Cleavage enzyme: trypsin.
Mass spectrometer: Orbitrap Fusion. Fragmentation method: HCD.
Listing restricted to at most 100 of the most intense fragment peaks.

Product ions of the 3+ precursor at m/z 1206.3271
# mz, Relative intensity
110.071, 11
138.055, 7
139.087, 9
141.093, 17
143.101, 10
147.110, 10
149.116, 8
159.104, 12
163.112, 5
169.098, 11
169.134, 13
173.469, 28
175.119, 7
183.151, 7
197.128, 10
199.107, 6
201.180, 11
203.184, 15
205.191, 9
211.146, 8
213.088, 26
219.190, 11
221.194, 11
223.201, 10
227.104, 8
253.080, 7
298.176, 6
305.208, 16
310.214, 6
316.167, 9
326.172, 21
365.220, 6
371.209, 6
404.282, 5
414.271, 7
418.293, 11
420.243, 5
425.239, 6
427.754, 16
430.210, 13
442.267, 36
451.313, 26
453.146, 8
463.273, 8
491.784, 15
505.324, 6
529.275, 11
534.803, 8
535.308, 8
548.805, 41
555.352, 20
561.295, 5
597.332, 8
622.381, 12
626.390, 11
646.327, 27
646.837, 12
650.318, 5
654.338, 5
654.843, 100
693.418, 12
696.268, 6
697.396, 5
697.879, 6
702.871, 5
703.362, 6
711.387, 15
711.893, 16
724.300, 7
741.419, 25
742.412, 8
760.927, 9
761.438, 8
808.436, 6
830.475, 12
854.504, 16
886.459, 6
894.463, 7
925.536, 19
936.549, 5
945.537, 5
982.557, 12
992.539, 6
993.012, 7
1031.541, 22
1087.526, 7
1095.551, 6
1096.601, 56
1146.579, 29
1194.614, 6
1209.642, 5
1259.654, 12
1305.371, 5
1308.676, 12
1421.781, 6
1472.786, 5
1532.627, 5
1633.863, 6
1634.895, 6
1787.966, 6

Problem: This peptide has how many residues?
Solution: Number of residues: 30.

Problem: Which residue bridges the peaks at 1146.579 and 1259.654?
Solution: Gap of 113.075 observed, consistent with residue mass 113.084 for leucine or isoleucine (L/I).

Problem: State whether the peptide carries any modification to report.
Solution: Yes: an iTRAQ 8-plex tag on the N-terminus, deamidation on N22 and an iTRAQ 8-plex tag on K30.

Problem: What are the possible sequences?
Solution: [iTRAQ8plex]-HIADLAGNPDLVLPVPAFNVIN[Deamidated]GGSHAGNK[iTRAQ8plex]
Estimated probability: 99%
Close rivals: none in contention

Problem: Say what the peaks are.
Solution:
ion	m/z
imm H	110.071
internal PA	169.098
internal PV-28	169.134
internal LP-28	183.151
internal PV	197.128
internal LP	211.146
internal PD	213.088
internal VLP	310.214
internal PAF	316.167
internal PDL	326.172
internal PVPA	365.220
b4(2+)	371.209
a1	414.271
internal PDLV	425.239
b5(2+)	427.754
internal PAFN	430.210
b1	442.267
y1	451.313
b6(2+)	463.273
b7(2+)	491.784
internal PAFNV	529.275
b8(2+)	548.805
b2	555.352
b9(2+)	597.332
y3	622.381
b3	626.390
b10-17(2+)	646.327
b10(2+)	654.843
y4	693.418
b11-17(2+)	702.871
b11(2+)	711.387
b11(2+) isotope	711.893
b4	741.419
b12(2+)	760.927
y5	830.475
b5	854.504
y15(2+)	894.463
b6	925.536
b7	982.557
y17(2+)	992.539
y8	1031.541
b8	1096.601
y9	1146.579
y10	1259.654
b10	1308.676
b11	1421.781
y12	1472.786

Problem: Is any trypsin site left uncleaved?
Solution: Zero.

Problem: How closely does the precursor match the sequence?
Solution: m/z calculated: 1206.3280. Resulting error: -0.8 ppm.